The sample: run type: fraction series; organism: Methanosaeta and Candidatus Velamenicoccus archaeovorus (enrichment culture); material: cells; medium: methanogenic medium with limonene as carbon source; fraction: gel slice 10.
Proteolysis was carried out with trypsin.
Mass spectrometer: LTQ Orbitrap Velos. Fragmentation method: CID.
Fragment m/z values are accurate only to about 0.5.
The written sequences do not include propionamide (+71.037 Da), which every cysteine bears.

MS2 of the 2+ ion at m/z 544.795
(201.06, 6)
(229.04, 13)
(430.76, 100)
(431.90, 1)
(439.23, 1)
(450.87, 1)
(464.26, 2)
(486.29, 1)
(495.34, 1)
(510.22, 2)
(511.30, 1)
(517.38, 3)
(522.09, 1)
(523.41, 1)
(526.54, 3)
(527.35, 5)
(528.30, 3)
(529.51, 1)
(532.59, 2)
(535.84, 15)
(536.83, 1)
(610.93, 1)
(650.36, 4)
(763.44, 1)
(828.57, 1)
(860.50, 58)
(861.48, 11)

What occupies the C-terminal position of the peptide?
K, lysine.

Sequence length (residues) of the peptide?
The peptide is 10 residues long.

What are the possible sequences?
VEPISVTESK
Estimated confidence: firm, 99%

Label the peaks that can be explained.
- 464.26: y4
- 650.36: y6
- 860.50: y8
- 430.76: y8++
- 229.04: b2
- 201.06: a2
- 535.84: precursor-H2O++
- 861.48: y8 isotope

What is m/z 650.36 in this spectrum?
The peak at m/z 650.36 is y6: the last 6 residues (SVTESK), charge 1+.

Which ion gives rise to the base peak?
The signal at m/z 430.76 is annotated y8++: the last 8 residues (PISVTESK), charge 2+.